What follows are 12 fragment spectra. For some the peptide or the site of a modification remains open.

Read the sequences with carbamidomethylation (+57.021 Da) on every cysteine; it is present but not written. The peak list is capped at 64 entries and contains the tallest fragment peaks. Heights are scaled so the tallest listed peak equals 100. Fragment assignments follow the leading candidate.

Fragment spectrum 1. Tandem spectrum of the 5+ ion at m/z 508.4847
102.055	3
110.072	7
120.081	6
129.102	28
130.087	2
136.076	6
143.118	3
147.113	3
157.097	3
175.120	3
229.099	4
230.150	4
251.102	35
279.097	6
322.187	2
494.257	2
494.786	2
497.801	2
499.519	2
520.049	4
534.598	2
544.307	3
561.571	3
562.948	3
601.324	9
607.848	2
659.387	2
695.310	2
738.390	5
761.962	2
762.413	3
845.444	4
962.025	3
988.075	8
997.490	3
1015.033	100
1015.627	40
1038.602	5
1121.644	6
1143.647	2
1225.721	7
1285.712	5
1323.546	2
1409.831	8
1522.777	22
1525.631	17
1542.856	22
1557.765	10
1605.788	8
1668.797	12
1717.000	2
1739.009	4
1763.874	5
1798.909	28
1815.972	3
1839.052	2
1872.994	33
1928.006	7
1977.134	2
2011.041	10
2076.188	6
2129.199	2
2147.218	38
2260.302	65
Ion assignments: 147.113 is y1 +K, 544.307 is y6, 601.324 is y7 +G, 738.390 is y8 +H, 1739.009 is y17, 988.075 is y19++ +HV, 2076.188 is y20 +T, 1038.602 is y20++, 2147.218 is y21 +A, 2260.302 is y22 +L, 279.097 is b2 +DY, 129.102 is y1-H2O, 130.087 is y1-NH3, 2129.199 is y21-H2O, 1121.644 is y22-H2O++, 251.102 is a2, 322.187 is internal ALH, 110.072 is immonium H, 136.076 is immonium Y
Ranked matches:
1. DYLATHVHSRPLLLALHGPSGVGK [fairly confident]
Precursor error: +0.2 ppm
Cleavages seen: 9 of 23
Source protein: Torsin-4A (TOR4A, Q9NXH8)
Protein's organism: Homo sapiens
Order not shown by the fragments: D1-Y2, H6-V7, H8-L16, P19-G23

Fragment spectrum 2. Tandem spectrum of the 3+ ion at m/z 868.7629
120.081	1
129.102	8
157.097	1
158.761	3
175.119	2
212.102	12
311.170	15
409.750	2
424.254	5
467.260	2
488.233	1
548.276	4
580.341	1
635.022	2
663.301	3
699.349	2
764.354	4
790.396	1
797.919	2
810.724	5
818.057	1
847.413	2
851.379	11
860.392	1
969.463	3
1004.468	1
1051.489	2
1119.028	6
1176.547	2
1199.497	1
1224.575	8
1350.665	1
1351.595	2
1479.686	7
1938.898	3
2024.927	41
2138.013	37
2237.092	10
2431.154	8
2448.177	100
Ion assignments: 175.119 is y1 +R, 548.276 is y5, 663.301 is y6 +D, 764.354 is y7 +T, 851.379 is y8 +S, 1051.489 is y10 +SL, 1351.595 is y13 +GQD, 1479.686 is y14 +K, 847.413 is y16++ +TL, 969.463 is y18++ +ED, 2024.927 is y19 +S, 2138.013 is y20 +I, 2237.092 is y21 +V, 1119.028 is y21++, 2448.177 is y23 +PN, 1224.575 is y23++, 157.097 is b2 +GV, 467.260 is b5 +PNV, 580.341 is b6 +I, 1004.468 is y19-NH3++, 2431.154 is y23-NH3, 129.102 is a2, 212.102 is internal PN, 311.170 is internal VPN, 424.254 is internal PNVI
Ranked matches:
1. GVPNVISEDTLKGQDSLSTDTGQSR [confident]
Precursor error: -0.2 ppm
Cleavages seen: 14 of 24
Source protein: FHF complex subunit HOOK interacting protein 2A (FHIP2A, Q5W0V3)
Protein's organism: Homo sapiens
Order not shown by the fragments: G1-V2, P3-N4, E8-D9, T10-L11, G13-D15, S16-L17, T21-S24

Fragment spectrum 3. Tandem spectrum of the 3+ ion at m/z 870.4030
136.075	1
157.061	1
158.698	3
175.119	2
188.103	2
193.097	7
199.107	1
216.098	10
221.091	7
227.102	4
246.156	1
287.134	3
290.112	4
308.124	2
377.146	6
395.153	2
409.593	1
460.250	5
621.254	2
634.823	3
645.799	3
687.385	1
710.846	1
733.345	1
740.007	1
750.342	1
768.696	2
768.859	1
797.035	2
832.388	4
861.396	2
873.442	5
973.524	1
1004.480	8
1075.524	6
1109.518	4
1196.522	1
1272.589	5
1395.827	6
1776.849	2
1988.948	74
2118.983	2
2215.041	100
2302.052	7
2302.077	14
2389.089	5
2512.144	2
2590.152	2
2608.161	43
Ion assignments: 175.119 is y1 +R, 460.250 is y4 +PST, 973.524 is y9, 710.846 is y14++, 832.388 is y16++ +QD, 1776.849 is y17 +I, 1988.948 is y19 +PD, 2215.041 is y21 +PE, 2302.077 is y22 +S, 2389.089 is y23 +S, 797.035 is y23+++, 221.091 is b2 +GY, 308.124 is b3 +S, 395.153 is b4 +S, 621.254 is b6 +PE, 290.112 is b3-H2O, 377.146 is b4-H2O, 193.097 is a2, 188.103 is internal QS-CO, 199.107 is internal PE-CO, 216.098 is internal QS, 227.102 is internal PE, 287.134 is internal AQS, 136.075 is immonium Y
Ranked matches:
1. GYSSPEPDIQDSSGSEAQSVKPSTR [fairly confident]
Precursor error: -0.7 ppm
Cleavages seen: 10 of 24
Source protein: Oxysterol-binding protein-related protein 8 (OSBPL8, Q9BZF1)
Protein's organism: Homo sapiens
Order not shown by the fragments: G1-Y2, P5-E6, P7-D8, Q10-D11, S12-E16, A17-K21, P22-T24

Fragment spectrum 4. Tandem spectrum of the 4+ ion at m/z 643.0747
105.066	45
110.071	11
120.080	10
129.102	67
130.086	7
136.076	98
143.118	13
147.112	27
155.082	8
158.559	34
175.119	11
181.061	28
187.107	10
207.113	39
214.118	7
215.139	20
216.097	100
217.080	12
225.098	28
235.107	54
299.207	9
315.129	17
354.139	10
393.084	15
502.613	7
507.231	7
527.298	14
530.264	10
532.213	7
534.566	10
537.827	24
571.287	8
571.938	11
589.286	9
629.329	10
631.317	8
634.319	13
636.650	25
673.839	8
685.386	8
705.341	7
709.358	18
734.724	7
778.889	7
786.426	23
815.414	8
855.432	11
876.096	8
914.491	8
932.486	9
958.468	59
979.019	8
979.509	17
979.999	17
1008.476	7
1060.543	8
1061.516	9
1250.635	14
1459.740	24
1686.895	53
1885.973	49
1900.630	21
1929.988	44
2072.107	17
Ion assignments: 147.112 is y1 +K, 673.839 is y12++, 1459.740 is y13 +L, 1686.895 is y15 +NL, 1885.973 is y17 +AQ, 629.329 is y17+++, 979.019 is y18++ +A, 1060.543 is y19++ +Y, 216.097 is b2 +SQ, 129.102 is y1-H2O, 130.086 is y1-NH3, 110.071 is immonium H, 136.076 is immonium Y
Ranked matches:
1. SQYAYAAQNLLSHHDSHSSVILK [fairly confident]
Precursor error: -0.9 ppm
Cleavages seen: 8 of 22
Source protein: Cyclin-T1 (CCNT1, O60563)
Protein's organism: Homo sapiens
Order not shown by the fragments: S1-Q2, Y3-A4, A7-Q8, N9-L10, S12-L22

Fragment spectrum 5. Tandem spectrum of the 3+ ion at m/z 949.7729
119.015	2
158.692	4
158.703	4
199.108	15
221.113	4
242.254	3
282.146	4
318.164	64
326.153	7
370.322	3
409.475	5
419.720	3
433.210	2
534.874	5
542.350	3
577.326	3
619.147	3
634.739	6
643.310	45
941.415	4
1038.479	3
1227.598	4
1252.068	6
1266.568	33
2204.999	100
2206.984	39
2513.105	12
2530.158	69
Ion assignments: 221.113 is y2 +TT, 318.164 is y3 +P, 643.310 is y6 +PPM, 1038.479 is b21++, 2204.999 is b22 +E, 2530.158 is b25 +PPM, 2513.105 is b25-NH3, 199.108 is internal PT, 326.153 is internal PPM
Ranked matches:
1. KGPVPAATNGCTGDANGHLQEEPPMPTT [tentative]

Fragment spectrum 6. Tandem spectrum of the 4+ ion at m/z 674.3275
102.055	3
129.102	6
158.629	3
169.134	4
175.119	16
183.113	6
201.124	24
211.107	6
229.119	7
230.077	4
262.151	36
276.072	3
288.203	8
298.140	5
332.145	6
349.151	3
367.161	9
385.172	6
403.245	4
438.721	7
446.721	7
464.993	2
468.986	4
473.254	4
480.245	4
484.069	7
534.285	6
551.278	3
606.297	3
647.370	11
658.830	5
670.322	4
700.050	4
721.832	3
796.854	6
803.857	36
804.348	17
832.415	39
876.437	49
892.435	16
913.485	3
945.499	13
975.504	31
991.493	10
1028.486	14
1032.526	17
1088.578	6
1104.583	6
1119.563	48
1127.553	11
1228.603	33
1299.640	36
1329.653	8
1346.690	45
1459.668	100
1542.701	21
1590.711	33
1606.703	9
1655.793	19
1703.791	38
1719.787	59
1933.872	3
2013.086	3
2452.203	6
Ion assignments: 175.119 is y1 +R, 262.151 is y2 +S, 1028.486 is y9, 1127.553 is y10 +V, 1228.603 is y11 +T, 1299.640 is y12 +A, 1459.668 is y13 +C, 1606.703 is y14 +M[Oxidation], 803.857 is y14++, 1719.787 is y15 +L, 1933.872 is y17 +DV, 403.245 is b3 +RVF, 534.285 is b4 +M, 647.370 is b5 +L, 876.437 is b7 +ND, 438.721 is b7++, 975.504 is b8 +V, 606.297 is y11-NH3++, 721.832 is y13-NH3++, 1542.701 is y14-CH4SO, 1655.793 is y15-CH4SO, 183.113 is internal TV-H2O, 201.124 is internal TV, 230.077 is internal ND
Ranked matches:
1. RVFMLNDVLM[Oxidation]CATVSSRPSHDSR [confident]
Precursor error: -1.0 ppm
Cleavages seen: 14 of 22
Source protein: Rho guanine nucleotide exchange factor 10 (ARHGEF10, O15013)
Protein's organism: Homo sapiens
Order not shown by the fragments: R1-F3, S15-D21

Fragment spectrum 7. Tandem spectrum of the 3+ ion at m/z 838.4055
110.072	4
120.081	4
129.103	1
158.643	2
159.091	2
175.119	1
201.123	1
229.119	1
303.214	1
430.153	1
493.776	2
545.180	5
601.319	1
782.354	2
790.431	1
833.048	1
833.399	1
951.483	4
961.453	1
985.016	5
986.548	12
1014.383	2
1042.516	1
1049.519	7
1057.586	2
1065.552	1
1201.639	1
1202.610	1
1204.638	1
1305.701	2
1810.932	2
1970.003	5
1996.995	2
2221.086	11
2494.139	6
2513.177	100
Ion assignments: 175.119 is y1 +R, 303.214 is y2 +K, 1810.932 is y15, 1996.995 is y17 +DA, 1049.519 is y18++ +T, 2513.177 is precursor, 159.091 is immonium W
Ranked matches:
1. DNWTDAEGYYRVNIGEVLDKR [fairly confident]
Precursor error: -1.4 ppm
Cleavages seen: 5 of 20
Source protein: Serine/threonine-protein kinase PRP4 homolog (PRP4K, Q13523)
Protein's organism: Homo sapiens
Order not shown by the fragments: D1-W3, D5-A6, E7-D19

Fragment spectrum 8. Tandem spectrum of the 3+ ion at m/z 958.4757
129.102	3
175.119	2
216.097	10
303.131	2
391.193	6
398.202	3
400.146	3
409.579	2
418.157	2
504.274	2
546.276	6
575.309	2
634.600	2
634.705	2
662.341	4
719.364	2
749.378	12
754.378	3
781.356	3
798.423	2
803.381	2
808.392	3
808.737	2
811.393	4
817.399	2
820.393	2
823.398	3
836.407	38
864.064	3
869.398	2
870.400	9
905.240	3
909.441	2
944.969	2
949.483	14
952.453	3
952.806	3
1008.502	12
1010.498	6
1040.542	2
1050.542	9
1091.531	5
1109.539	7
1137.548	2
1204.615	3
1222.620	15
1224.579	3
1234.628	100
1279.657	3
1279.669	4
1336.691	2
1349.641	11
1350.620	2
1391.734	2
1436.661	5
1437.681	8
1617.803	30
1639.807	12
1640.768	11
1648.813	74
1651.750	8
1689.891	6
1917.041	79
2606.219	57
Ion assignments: 175.119 is y1 +R, 391.193 is y3 +SE, 504.274 is y4 +L, 575.309 is y5 +A, 662.341 is y6 +S, 749.378 is y7 +S, 836.407 is y8 +S, 949.483 is y9 +L, 1050.542 is y10 +T, 1234.628 is y12 +PS, 1349.641 is y13 +D, 1436.661 is y14 +S, 1651.750 is y17 +GGT, 216.097 is b2 +SQ, 303.131 is b3 +S, 808.392 is b8, 909.441 is b9 +T, 1008.502 is b10 +V, 1109.539 is b11 +T, 1222.620 is b12 +L, 1279.669 is b13 +G, 1336.691 is b14 +G, 719.364 is b15++ +T, 1639.807 is b17 +SD, 820.393 is b17++, 817.399 is y17-H2O++, 398.202 is b4-H2O, 1091.531 is b11-H2O, 546.276 is b11-H2O++, 1204.615 is b12-H2O, 754.378 is b16-NH3++, 811.393 is b17-H2O++, 1010.498 is b21-H2O++, 952.453 is precursor-H2O+++, 952.806 is precursor-NH3+++
Ranked matches:
1. SQSLPHSATVTLGGTSDPSTLSSSALSER [confident]
Precursor error: +0.1 ppm
Cleavages seen: 21 of 28
Source protein: TBC1 domain family member 22A (TBC1D22A, Q8WUA7)
Protein's organism: Homo sapiens
Order not shown by the fragments: S1-Q2, L4-A8, P18-S19, S27-E28

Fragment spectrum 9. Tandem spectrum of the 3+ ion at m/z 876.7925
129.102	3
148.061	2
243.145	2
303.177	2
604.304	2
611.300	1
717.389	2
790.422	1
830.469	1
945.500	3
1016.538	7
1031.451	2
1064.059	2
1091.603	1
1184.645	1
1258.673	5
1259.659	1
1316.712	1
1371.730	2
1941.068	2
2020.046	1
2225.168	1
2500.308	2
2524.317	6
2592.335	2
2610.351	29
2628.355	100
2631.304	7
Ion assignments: 303.177 is y2 +QR, 604.304 is y5 +TAE, 717.389 is y6 +L, 830.469 is y7 +L, 945.500 is y8 +D, 1016.538 is y9 +A, 1258.673 is y11 +NK, 1091.603 is y19++, 1184.645 is y21++ +DA, 1031.451 is b9, 2628.355 is precursor
Ranked matches:
1. EMDANKENVILINKADLLTAEQR [fairly confident]
Precursor error: -1.2 ppm
Cleavages seen: 10 of 22
Source protein: Large subunit GTPase 1 homolog (LSG1, Q9H089)
Protein's organism: Homo sapiens
Order not shown by the fragments: E1-M2, D3-A4, N5-V9, N13-K14, T19-E21, Q22-R23

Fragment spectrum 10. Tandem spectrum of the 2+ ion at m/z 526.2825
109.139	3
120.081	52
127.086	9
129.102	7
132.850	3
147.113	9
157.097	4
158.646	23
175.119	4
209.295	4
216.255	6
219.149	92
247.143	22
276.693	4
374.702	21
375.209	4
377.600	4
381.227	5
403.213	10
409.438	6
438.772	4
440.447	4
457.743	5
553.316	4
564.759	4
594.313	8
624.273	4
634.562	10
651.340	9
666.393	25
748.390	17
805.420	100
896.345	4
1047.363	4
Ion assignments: 147.113 is y1 +K, 594.313 is y5, 651.340 is y6 +G, 748.390 is y7 +P, 374.702 is y7++, 805.420 is y8 +G, 403.213 is y8++, 247.143 is b2 +FV, 129.102 is y1-H2O, 219.149 is a2, 157.097 is internal VG, 120.081 is immonium F
Ranked matches:
1. FVGPGGYNLK [fairly confident]
Precursor error: +0.6 ppm
Cleavages seen: 5 of 9
Source protein: Polyribonucleotide nucleotidyltransferase 1, mitochondrial (PNPT1, Q8TCS8)
Protein's organism: Homo sapiens
Order not shown by the fragments: F1-V2, G6-L9

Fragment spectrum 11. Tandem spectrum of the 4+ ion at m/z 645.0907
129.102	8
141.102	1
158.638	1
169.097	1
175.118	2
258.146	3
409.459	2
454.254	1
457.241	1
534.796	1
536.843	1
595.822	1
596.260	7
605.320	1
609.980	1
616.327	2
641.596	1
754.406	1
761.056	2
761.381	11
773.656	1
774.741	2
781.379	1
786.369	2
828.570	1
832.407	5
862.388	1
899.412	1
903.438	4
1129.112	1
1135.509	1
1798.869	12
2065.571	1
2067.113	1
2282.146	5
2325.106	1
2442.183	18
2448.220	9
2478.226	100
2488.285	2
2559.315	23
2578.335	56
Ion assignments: nothing assigned
Ranked matches: unassigned

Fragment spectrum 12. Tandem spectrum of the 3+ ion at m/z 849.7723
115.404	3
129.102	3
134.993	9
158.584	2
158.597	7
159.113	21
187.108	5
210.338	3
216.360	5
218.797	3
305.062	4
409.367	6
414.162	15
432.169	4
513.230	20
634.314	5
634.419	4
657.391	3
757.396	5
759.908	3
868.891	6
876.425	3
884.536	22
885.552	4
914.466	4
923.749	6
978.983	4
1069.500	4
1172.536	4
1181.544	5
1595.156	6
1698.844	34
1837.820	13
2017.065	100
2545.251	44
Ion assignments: 884.536 is y8, 2017.065 is y18, 432.169 is b4, 129.102 is y1-H2O, 414.162 is b4-H2O, 513.230 is b5-H2O
Ranked matches:
1. TDNTVPFKTPSNEMTPVTIDLVK [tentative]

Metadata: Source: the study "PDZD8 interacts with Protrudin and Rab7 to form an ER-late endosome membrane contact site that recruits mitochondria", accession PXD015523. Taxon: Homo sapiens. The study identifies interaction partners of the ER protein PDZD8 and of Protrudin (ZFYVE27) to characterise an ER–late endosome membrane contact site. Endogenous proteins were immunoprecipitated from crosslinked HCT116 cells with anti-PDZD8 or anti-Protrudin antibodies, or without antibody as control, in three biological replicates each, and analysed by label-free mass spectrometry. DSP-crosslinked HCT116 lysates; antibody pull-down on protein G magnetic beads, on-column trypsin digestion, C18 StageTips; 50 cm PepMap column, 140 min gradient, Q Exactive Plus, data-dependent top-10 HCD; MaxQuant/Andromeda peak lists. The proteins had been digested by trypsin. The instrument used was Q Exactive Plus. Processing: isotope clusters collapsed and converted to charge 1; other peaks left as measured.